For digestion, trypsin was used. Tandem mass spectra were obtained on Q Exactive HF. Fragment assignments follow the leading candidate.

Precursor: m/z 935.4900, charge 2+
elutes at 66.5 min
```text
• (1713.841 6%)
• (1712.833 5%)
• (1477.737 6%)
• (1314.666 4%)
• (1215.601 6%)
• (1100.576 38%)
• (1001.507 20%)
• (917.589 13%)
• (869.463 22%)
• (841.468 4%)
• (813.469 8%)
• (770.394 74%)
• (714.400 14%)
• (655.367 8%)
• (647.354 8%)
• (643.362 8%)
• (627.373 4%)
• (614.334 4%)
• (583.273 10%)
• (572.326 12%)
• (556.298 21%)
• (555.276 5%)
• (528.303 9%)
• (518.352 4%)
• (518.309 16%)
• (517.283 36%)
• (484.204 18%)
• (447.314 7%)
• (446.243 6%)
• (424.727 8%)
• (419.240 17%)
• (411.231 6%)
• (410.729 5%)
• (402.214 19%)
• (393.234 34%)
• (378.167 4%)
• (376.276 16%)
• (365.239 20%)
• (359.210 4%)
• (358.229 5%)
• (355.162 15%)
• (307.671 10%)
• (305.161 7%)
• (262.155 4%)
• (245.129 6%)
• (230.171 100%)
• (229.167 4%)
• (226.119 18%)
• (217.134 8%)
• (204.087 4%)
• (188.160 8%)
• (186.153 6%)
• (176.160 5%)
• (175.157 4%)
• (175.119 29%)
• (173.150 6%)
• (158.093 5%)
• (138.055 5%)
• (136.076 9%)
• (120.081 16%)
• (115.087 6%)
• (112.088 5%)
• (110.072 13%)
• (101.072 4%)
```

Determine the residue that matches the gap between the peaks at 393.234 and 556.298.
The observed gap, 163.064, agrees with the residue mass of tyrosine (Y), 163.063.

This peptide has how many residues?
The peptide has 13 residues.

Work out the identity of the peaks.
y1+ at 175.12, y3+ at 419.24, y4+ at 518.31, y5+ at 647.35, y8+ at 1001.51, y9+ at 1100.58, y10+ at 1215.60, y11+ at 1314.67, y12+ at 1477.74, b1+ at 393.23, b2+ at 556.30, b3+ at 655.37, b4+ at 770.39, b5+ at 869.46, y1-NH3+ at 158.09, y2-NH3+ at 305.16, y3-NH3+ at 402.21, a1+ at 365.24, a2+ at 528.30, a3+ at 627.37, a5+ at 841.47, int(PF-CO) at 217.13, int(PQ) at 226.12, int(PF) at 245.13, int(PQE) at 355.16, int(YVD) at 378.17, int(PQEE) at 484.20, int(PQEEV) at 583.27, imm(Q) at 101.07, imm(R-NH3) at 112.09, imm(F) at 120.08, imm(Y) at 136.08, tag ion at 230.17

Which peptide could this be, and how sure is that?
[TMT6plex]-YYVDVPQEEVPFR
Confidence: confident, 99%

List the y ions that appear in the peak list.
y1, y3, y4, y5, y8, y9, y10, y11 and y12.

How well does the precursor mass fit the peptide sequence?
A theoretical m/z of 935.4829 puts the error at +7.6 ppm.

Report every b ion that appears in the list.
b1, b2, b3, b4 and b5.